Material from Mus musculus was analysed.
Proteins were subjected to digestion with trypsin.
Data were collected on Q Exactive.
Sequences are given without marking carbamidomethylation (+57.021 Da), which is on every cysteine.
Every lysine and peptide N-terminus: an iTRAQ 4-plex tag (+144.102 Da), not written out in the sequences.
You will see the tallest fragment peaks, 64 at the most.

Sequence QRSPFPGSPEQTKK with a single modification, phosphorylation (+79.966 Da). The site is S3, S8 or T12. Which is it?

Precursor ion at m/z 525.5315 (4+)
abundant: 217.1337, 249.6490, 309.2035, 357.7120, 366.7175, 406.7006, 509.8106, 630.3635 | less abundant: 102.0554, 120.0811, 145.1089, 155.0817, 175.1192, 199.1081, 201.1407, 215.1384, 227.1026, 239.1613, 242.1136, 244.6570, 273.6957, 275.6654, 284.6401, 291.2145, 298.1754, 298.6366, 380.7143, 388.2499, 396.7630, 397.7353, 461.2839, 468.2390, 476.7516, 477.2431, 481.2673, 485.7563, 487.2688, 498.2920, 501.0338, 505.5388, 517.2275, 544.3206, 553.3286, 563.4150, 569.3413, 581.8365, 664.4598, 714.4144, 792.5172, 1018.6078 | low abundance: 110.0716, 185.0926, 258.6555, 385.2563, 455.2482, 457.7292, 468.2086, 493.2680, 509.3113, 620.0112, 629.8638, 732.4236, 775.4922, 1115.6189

The position is S3, as in QRS[Phospho]PFPGSPEQTKK. For y7^2 at 553.3286, y8^2 at 581.8365 and y9^2 at 630.3635, S3 gives a match and placement on S8 gives none. Agreement with y6^2 at 509.8106, y8^2 at 581.8365 and y9^2 at 630.3635 is found for S3 but not for T12.

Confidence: secure, 99%
Explained peaks: 249.6490 -> b3-H3PO4^2; 509.8106 -> y6^2; 630.3635 -> y9^2; 581.8365 -> y8^2; 215.1384 -> b2^2; 498.2920 -> b3-H3PO4; 291.2145 -> y1; 298.1754 -> b4-H3PO4^2; 242.1136 -> internal PGS; 553.3286 -> y7^2; 145.1089 -> cleaved tag; 273.6957 -> y2-NH3^2; 1018.6078 -> y6; 388.2499 -> y4-NH3^2; 501.0338 -> precursor-H3PO4^4; 461.2839 -> y5^2; 120.0811 -> imm F; 664.4598 -> y3; 544.3206 -> y7-H2O^2; 396.7630 -> y4^2; 298.6366 -> b3^2; 792.5172 -> y4; 102.0554 -> imm E; 563.4150 -> y2; 468.2086 -> internal PGSPE; 775.4922 -> y4-NH3